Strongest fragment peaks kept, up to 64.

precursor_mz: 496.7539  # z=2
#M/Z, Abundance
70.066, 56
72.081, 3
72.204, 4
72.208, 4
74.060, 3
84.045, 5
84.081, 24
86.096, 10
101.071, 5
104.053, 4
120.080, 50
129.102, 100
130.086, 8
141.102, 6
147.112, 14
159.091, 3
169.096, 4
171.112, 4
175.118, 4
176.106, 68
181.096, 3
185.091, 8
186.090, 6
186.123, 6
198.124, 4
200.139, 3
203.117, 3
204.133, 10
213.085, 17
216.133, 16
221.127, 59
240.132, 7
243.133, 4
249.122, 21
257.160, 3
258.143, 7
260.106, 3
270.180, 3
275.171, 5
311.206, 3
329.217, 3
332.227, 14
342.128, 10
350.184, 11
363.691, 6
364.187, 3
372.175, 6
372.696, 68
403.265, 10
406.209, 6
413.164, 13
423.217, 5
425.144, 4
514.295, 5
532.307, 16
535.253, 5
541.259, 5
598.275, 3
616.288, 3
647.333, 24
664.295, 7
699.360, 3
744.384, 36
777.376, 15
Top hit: SKIEEMQK
Estimated probability: 0.90
Mods: none; Elemental formula: C41H73N11O15S; Precursor error: -7.6 ppm; Share of listed intensity explained: 29%; Bond coverage: 6 of 7; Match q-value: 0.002
Identified fragments:
  129.102 y1-H2O
  84.081 immonium K-NH3
  216.133 b2
  777.376 y6
  147.112 y1
  86.096 immonium L/I
  130.086 y1-NH3
  664.295 y5
  258.143 y2-NH3
  406.209 y3
  275.171 y2
  535.253 y4
  101.071 immonium Q
  84.045 immonium E-H2O
  104.053 immonium M
  198.124 b2-H2O
  257.160 y2-H2O
  329.217 b3
  311.206 b3-H2O

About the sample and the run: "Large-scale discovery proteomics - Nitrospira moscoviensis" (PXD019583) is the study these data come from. The biological material was derived from Nitrospira moscoviensis. Experimental condition: run type: fraction series; strain: M-1; genome: NZ_CP011801.1; material: cells; medium: NOB mineral salts medium with nitrite; setting: membrane bioreactor, steady state; extract: soluble protein fraction, high pH reversed-phase fractionated; fraction: high pH fraction 1. Protein digestion was performed with trypsin. Acquisition instrument: Q Exactive.